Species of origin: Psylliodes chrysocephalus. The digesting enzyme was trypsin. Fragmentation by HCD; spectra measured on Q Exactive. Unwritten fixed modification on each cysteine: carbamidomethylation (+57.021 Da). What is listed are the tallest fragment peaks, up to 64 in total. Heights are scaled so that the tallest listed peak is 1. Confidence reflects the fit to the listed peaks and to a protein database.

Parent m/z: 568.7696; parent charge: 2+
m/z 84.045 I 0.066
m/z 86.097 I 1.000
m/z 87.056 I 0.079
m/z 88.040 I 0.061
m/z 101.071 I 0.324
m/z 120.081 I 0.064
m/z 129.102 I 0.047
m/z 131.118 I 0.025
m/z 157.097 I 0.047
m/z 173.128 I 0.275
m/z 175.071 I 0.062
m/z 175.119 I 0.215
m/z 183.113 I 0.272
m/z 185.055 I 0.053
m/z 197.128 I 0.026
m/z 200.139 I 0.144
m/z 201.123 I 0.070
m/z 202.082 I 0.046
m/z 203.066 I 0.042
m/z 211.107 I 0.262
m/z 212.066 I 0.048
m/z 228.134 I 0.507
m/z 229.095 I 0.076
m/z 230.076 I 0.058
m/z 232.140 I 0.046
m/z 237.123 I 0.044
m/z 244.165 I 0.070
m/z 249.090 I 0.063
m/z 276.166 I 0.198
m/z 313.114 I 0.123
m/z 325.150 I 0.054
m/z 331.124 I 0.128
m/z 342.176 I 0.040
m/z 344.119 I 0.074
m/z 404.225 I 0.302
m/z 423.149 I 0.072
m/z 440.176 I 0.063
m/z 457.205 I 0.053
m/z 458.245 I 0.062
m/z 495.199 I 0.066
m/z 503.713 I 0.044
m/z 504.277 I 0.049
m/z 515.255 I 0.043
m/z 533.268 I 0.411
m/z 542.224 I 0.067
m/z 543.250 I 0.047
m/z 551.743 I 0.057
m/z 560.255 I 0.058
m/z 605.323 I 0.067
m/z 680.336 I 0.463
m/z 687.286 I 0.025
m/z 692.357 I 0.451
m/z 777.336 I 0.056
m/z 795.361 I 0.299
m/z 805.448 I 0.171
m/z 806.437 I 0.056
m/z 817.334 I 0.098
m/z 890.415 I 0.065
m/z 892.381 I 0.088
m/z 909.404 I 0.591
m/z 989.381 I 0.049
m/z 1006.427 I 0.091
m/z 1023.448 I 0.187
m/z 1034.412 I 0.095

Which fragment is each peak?
ion	m/z
y1	175.119
y2	276.166
y3	404.225
y4	533.268
y5	680.336
y6	795.361
y7	909.404
y8	1023.448
b2	228.134
b3	342.176
b4	457.205
y4-H2O	515.255
y7-NH3	892.381
y8-NH3	1006.427
y8-NH3(2+)	503.713
b2-NH3	211.107
b3-NH3	325.150
b4-NH3	440.176
a2	200.139
precursor-NH3(2+)	560.255
int ND-CO	202.082
int NN	229.095
int ND	230.076
int NND	344.119
Imm-E-H2O	84.045
Imm-L/I	86.097
Imm-N	87.056
Imm-D	88.040
Imm-Q	101.071
Imm-F	120.081

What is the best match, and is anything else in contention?
LNNDFEQTR
Chance of being right: 99%
Close rivals: none in contention